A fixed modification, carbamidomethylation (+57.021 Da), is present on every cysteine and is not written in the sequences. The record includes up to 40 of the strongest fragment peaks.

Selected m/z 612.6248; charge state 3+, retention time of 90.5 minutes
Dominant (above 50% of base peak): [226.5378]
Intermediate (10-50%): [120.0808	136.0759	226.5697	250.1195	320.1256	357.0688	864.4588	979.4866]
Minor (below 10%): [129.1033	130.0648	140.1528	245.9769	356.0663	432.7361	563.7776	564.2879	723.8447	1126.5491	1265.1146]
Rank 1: NYLDGFFDGFDEKLR (0.60)
Neutral mass: 1834.853 Da
Peak labels:
  120.0808 imm F
  250.1195 a2
  136.0759 imm Y
  979.4866 y8
  864.4588 y7
  320.1256 internal DGF
  1126.5491 y9
  563.7776 y9²⁺
  432.7361 y7²⁺

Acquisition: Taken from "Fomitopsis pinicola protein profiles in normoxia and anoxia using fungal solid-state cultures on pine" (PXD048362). The analysed material came from Fomitopsis pinicola. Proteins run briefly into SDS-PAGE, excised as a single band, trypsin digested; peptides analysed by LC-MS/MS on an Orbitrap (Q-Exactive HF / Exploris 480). Protein cleavage by trypsin. Data were collected on Orbitrap Exploris 480.